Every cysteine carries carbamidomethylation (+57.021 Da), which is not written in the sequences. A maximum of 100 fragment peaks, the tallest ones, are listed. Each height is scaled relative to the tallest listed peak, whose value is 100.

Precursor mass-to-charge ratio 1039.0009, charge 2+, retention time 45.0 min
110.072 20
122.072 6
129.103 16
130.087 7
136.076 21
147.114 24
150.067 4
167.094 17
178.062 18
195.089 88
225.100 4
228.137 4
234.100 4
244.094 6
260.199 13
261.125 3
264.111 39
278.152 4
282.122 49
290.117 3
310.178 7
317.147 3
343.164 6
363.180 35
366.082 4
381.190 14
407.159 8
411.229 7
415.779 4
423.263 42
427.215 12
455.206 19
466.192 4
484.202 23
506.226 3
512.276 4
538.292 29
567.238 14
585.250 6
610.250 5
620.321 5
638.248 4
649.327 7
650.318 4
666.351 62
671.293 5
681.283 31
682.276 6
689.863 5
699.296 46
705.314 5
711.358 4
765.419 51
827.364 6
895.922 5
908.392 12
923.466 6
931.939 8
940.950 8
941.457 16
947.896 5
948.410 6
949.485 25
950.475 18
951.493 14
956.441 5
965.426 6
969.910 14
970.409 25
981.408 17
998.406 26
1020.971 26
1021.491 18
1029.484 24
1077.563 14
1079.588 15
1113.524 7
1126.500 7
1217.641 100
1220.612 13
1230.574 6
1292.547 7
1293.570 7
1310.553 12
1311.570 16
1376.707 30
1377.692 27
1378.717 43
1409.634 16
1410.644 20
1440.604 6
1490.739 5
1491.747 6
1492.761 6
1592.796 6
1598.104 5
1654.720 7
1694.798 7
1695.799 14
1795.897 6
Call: HSVCTNPSDKWVQDYIK
Confidence: very high
Theoretical neutral mass: 2075.9735 Da | Precursor error: +6.6 ppm | Cleavages seen: 12 of 16 | Organism: Homo sapiens | Observed mass: 2075.987 Da | Stretches of unproven order: H1-S2, V3-C4, P7-D9
Fragment assignments: 147.114 y1, 260.199 y2, 423.263 y3, 538.292 y4, 666.351 y5, 765.419 y6, 951.493 y7, 1079.588 y8, 1378.717 y11, 689.863 y11²⁺, 1492.761 y12, 225.100 b2, 484.202 b4, 585.250 b5, 699.296 b6, 998.406 b9, 1126.500 b10, 1654.720 b14, 129.103 y1-H2O, 130.087 y1-NH3, 649.327 y5-NH3, 466.192 b4-H2O, 567.238 b5-H2O, 681.283 b6-H2O, 682.276 b6-NH3, 671.293 a6, 970.409 a9, 343.164 int VQD, 407.159 int QDY, 506.226 int VQDY, 110.072 imm(H), 136.076 imm(Y)

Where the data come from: The specimen is from Homo sapiens. Method used for fragmentation: HCD.